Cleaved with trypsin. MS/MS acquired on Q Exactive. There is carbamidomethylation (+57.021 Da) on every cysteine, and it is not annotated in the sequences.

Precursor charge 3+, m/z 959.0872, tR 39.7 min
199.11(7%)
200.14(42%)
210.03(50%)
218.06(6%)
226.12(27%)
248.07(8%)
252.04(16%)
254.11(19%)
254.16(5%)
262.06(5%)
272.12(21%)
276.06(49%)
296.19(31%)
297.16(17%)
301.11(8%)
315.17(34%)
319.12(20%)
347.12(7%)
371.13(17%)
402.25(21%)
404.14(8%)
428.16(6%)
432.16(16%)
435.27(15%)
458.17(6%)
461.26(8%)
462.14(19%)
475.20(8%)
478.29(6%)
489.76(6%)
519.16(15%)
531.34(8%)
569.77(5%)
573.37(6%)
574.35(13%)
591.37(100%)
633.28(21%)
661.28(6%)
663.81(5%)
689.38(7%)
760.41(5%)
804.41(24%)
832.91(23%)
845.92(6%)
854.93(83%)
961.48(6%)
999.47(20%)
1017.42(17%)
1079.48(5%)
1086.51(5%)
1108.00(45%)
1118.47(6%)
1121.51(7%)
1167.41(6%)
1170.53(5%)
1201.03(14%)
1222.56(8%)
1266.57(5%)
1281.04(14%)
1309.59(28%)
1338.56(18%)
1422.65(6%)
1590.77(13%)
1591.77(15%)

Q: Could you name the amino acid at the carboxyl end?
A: Arginine, R.

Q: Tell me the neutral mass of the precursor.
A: Taking the proton mass 1.00728 off the m/z and then multiplying by 3 gives 2874.240 Da.

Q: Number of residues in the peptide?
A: The peptide has 25 residues.

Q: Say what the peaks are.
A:
y(3): 478.29
y(4): 591.37
y(4)^2: 296.19
y(8)^2: 489.76
y(9)^2: 569.77
y(11)^2: 663.81
y(14)^2: 804.41
y(15)^2: 854.93
y(18)^2: 999.47
y(19)^2: 1079.48
y(20)^2: 1108.00
y(21)^2: 1201.03
y(22)^2: 1281.04
y(23)^2: 1338.56
b(2): 200.14
b(3): 315.17
b(4): 475.20
b(5): 661.28
b(10): 1167.41
y(3)-NH3: 461.26
y(4)-NH3: 574.35
y(5)-NH3: 689.38
y(6)-NH3: 760.41
y(8)-NH3: 961.48
y(9)-NH3: 1121.51
y(10)-NH3: 1222.56
y(11)-NH3: 1309.59
y(12)-NH3: 1422.65
y(14)-NH3: 1590.77
y(15)-H2O^2: 845.92
b(3)-H2O: 297.16
b(4)-NH3: 458.17
a(5): 633.28
TP internal: 199.11
GC internal: 218.06
CS internal: 248.07
DC internal: 276.06
NAD internal: 301.11
CW-CO internal: 319.12
CW internal: 347.12
CWG internal: 404.14
DCW internal: 462.14
DCWG internal: 519.16
y(14)-NH3 iso1: 1591.77

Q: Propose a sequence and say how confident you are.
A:
1. AKDCWGCSSDTPALSTCSNADIFRR (very strong)

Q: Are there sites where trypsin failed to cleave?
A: Uncut after K2 and R24; total 2.

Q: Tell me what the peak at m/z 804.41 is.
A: m/z 804.41 is labelled y(14)^2, which refers to the last 14 residues (PALSTCSNADIFRR), charge 2+.

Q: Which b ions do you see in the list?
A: b2, b3, b4, b5 and b10.

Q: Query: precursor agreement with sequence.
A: m/z calculated: 959.0901. Resulting error: -3.0 ppm.